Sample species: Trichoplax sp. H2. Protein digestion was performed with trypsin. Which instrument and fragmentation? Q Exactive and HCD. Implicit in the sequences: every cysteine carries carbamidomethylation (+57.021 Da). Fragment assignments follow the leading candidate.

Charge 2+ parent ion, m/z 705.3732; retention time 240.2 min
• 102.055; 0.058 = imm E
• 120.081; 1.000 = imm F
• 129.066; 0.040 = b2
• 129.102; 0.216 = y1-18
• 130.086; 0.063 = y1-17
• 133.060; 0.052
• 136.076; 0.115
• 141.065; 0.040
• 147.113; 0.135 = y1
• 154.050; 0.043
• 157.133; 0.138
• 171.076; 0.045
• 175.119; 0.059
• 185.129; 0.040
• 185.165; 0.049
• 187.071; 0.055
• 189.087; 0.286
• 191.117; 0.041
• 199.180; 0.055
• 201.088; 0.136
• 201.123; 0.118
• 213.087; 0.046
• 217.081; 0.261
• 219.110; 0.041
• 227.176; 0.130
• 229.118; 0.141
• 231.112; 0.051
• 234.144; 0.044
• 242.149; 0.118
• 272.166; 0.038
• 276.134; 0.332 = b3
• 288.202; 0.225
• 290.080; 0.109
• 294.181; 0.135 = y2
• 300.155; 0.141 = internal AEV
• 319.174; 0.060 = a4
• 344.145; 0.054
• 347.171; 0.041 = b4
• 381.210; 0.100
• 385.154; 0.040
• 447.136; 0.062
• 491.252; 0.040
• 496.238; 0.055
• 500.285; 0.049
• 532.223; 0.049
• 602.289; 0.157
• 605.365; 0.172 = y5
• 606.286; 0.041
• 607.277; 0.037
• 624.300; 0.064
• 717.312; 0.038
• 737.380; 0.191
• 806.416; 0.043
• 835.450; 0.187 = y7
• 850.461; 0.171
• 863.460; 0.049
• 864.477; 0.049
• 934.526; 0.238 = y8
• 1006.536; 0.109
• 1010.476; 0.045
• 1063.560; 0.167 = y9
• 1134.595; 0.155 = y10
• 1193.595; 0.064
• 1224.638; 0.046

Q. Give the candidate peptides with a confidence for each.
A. AGFAEVETPTLFK [0.90]